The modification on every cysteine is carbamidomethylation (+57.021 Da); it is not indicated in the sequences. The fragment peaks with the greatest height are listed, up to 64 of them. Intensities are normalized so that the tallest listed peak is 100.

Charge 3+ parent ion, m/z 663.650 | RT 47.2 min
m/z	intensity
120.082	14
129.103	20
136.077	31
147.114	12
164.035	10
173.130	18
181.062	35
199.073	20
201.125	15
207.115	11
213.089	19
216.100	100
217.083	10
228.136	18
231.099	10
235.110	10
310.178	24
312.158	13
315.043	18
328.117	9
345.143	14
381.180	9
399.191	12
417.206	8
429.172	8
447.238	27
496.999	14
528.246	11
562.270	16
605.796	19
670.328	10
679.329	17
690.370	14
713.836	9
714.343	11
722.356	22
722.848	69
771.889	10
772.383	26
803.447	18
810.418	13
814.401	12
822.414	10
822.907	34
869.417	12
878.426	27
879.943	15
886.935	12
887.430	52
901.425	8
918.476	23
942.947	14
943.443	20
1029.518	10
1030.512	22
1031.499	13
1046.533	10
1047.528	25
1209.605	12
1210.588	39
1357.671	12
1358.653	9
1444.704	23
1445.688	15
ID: SQETVSFYEDLKN[Deamidated]HYK
Assignment confidence: 99%
Modifications: deamidation on N13
Elemental formula: C89H129N21O31
Backbone bonds with an ion: 14 of 15
Neutral mass: 1987.928 Da
Fragment assignments: imm(F) 120.08, y1-H2O 129.10, imm(Y) 136.08, y1 147.11, internal-TV-CO 173.13, b2-NH3 199.07, internal-TV 201.13, internal-SF-CO 207.12, internal-ET-H2O 213.09, b2 216.10, internal-ET 231.10, internal-SF 235.11, y2 310.18, b3-NH3 328.12, b3 345.14, b4-NH3 429.17, y3 447.24, y4 562.27, y9(2+) 605.80, y10-H2O(2+) 670.33, y10(2+) 679.33, y5 690.37, y11-H2O(2+) 713.84, b12(2+) 714.34, y11(2+) 722.85, y12(2+) 772.38, y6 803.45, y13-NH3(2+) 814.40, y13(2+) 822.91, y14-H2O(2+) 878.43, y14(2+) 887.43, y7 918.48, y15-NH3(2+) 942.95, y15-NH3(2+) M+1 943.44, y8-H2O 1029.52, y8 1047.53, y9 1210.59, y10 1357.67, y11 1444.70

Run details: In terms of species, the sample is from Homo sapiens. Which fragmentation method? HCD.